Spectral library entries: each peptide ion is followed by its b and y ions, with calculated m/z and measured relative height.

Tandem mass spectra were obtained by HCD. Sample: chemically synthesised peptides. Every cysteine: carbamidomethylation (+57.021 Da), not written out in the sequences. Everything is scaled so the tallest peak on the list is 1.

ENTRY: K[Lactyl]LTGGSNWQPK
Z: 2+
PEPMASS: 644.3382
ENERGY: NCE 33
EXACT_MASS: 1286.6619
> 147.113=0.26 <y1>
> 244.166=0.38 <y2>
> 314.207=0.27 <b2>
> 372.224=0.06 <y3>
> 415.255=0.24 <b3>
> 472.277=0.04 <b4>
> 558.303=0.03 <y4>
> 672.346=0.03 <y5>
> 759.378=0.05 <y6>
> 816.400=0.09 <y7>
> 873.421=0.33 <y8>
> 916.452=0.02 <b8>
> 974.469=1.00 <y9>
> 1087.553=0.21 <y10>

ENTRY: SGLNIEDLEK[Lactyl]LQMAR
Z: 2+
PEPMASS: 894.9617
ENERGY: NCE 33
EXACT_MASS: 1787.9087
> 145.061=0.13 <b2>
> 175.119=0.03 <y1>
> 258.145=0.14 <b3>
> 372.188=1.00 <b4>
> 485.272=0.39 <b5>
> 652.829=0.02 <y10^2+>
> 842.425=0.01 <b8>
> 1175.609=0.01 <y9>
> 1304.651=0.34 <y10>
> 1417.736=0.04 <y11>
> 1531.778=0.02 <y12>

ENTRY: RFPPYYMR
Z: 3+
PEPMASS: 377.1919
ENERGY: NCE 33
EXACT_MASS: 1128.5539
> 175.119=0.40 <y1>
> 201.118=0.05 <b3^2+>
> 304.177=1.00 <b2>
> 306.159=0.11 <y2>
> 401.230=0.05 <b3>
> 469.223=0.25 <y3>
> 632.286=0.10 <y4>
> 661.346=0.02 <b5>
> 729.339=0.07 <y5>